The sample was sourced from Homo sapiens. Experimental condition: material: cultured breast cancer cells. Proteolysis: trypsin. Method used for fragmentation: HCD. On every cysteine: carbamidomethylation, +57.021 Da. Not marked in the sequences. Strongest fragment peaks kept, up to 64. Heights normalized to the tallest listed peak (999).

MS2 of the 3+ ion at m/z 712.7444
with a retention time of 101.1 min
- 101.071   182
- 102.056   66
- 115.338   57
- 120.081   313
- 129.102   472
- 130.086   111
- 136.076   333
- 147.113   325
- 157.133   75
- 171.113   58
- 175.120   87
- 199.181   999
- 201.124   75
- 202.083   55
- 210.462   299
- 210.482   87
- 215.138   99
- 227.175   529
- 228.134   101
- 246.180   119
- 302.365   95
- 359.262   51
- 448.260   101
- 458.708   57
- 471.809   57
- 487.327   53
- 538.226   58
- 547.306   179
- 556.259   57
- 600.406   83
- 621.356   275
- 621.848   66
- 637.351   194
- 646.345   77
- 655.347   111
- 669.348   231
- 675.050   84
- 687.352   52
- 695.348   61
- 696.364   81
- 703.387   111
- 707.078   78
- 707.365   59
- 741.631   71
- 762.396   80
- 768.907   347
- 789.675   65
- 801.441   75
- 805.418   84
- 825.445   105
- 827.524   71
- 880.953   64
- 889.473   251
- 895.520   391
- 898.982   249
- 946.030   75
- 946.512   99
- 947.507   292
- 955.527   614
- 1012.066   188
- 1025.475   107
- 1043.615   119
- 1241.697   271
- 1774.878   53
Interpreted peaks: [(147.113, "y1 +K"), (246.180, "y2 +V"), (359.262, "y3 +L"), (600.406, "y5 +LQ"), (827.524, "y7 +NI"), (1043.615, "y9 +SE"), (1241.697, "y11 +PT"), (621.356, "y11++"), (898.982, "y15++"), (955.527, "y16++ +L"), (637.351, "y16+++"), (1012.066, "y17++ +L"), (675.050, "y17+++"), (227.175, "b2 +IL"), (487.327, "b4 +LF"), (895.520, "b7 +RHD"), (448.260, "b7++"), (547.306, "b9++ +PT"), (655.347, "b11++ +SE"), (768.907, "b13++ +NI"), (825.445, "b14++ +L"), (889.473, "b15++ +Q"), (946.030, "b16++ +L"), (129.102, "y1-H2O"), (130.086, "y1-NH3"), (946.512, "y16-H2O++"), (646.345, "b11-H2O++"), (880.953, "b15-NH3++"), (199.181, "a2"), (707.078, "precursor-NH3+++"), (228.134, "int NI"), (556.259, "int FRHD"), (101.071, "imm Q"), (102.056, "imm E"), (120.081, "imm F")]
Best candidate: ILLFRHDPTSENILQLVK
Confidence: very high
Modified residues: none | Molecular formula: C98H162N26O27 | Error: +0.5 ppm | Share of listed intensity explained: 71% | Cleavages seen: 12 of 17 | Protein: Serine/threonine-protein kinase D1 (PRKD1, Q15139) | Order not fixed by the main ion series: R5-D7, P8-T9, S10-E11, N12-I13